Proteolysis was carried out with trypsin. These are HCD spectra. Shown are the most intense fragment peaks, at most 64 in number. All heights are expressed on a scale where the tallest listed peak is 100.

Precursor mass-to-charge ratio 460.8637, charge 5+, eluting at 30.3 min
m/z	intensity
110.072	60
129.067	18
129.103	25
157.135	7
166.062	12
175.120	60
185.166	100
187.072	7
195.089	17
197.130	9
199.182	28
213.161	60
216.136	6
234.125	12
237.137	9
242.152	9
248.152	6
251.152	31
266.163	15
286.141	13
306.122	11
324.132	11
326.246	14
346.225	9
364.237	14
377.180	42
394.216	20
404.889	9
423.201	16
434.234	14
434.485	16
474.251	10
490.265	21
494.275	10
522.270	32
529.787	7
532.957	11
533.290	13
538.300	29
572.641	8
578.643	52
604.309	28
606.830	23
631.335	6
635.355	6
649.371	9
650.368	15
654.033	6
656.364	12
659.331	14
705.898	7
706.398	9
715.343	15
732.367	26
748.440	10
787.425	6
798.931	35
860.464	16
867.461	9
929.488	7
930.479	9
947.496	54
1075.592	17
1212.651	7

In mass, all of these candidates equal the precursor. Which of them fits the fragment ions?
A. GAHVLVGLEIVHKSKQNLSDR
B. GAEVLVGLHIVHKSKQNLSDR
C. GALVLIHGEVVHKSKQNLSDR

C, namely GALVLIHGEVVHKSKQNLSDR.

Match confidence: 0.99
Matched peaks: {"185.166": "int. LV-CO", "175.120": "y1", "110.072": "immonium H", "213.161": "int. LV", "947.496": "y8", "578.643": "y15³⁺", "377.180": "y3", "798.931": "y14²⁺", "251.152": "int. IH", "538.300": "y9²⁺", "604.309": "y5", "732.367": "y6", "606.830": "y10²⁺", "490.265": "y4", "129.067": "b2", "1075.592": "y9", "195.089": "int. HG", "423.201": "int. HGEV", "860.464": "y7", "266.163": "int. HK", "715.343": "y6-NH3", "326.246": "int. LVL", "364.237": "int. LIH", "533.290": "y14³⁺ isotope", "286.141": "int. GEV", "656.364": "y11²⁺", "306.122": "int. HGE-H2O", "532.957": "y14³⁺", "324.132": "int. HGE", "474.251": "y8²⁺", "237.137": "int. VH", "242.152": "b3", "706.398": "y12²⁺ isotope", "867.461": "y15²⁺", "404.889": "y10³⁺", "705.898": "y12²⁺", "187.072": "int. GE", "529.787": "y9-NH3²⁺", "929.488": "y8-H2O", "1212.651": "y10", "216.136": "int. KS", "654.033": "y17³⁺"}